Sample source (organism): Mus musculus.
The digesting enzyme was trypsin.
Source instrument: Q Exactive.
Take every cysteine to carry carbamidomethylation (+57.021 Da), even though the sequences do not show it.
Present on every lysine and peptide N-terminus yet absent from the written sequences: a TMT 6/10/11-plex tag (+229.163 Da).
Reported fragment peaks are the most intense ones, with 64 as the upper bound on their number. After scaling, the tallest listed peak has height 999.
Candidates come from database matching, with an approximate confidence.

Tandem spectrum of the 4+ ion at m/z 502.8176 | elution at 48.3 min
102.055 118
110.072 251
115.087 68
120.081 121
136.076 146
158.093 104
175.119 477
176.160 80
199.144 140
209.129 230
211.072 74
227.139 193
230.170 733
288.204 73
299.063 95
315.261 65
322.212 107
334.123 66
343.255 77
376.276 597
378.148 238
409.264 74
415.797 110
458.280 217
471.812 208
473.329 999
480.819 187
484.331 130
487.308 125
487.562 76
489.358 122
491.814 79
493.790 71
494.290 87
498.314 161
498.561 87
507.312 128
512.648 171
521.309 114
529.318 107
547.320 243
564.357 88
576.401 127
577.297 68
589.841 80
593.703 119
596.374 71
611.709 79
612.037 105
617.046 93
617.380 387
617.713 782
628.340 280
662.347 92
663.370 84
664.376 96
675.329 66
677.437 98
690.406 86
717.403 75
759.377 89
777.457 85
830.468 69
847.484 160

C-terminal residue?
Lysine, K.

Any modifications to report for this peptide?
No.

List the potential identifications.
1. KTESHHKPK (confidence 0.99)

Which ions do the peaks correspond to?
102.055 [immonium E]; 110.072 [immonium H]; 230.170 [whole tag]; 376.276 [y_1]; 409.264 [b_3++]; 415.797 [y_3++]; 473.329 [y_2]; 484.331 [y_4++]; 498.314 [precursor-H2O++++]; 498.561 [precursor-NH3++++]; 512.648 [b_7+++]; 521.309 [b_5++]; 589.841 [b_6++]; 596.374 [y_6++]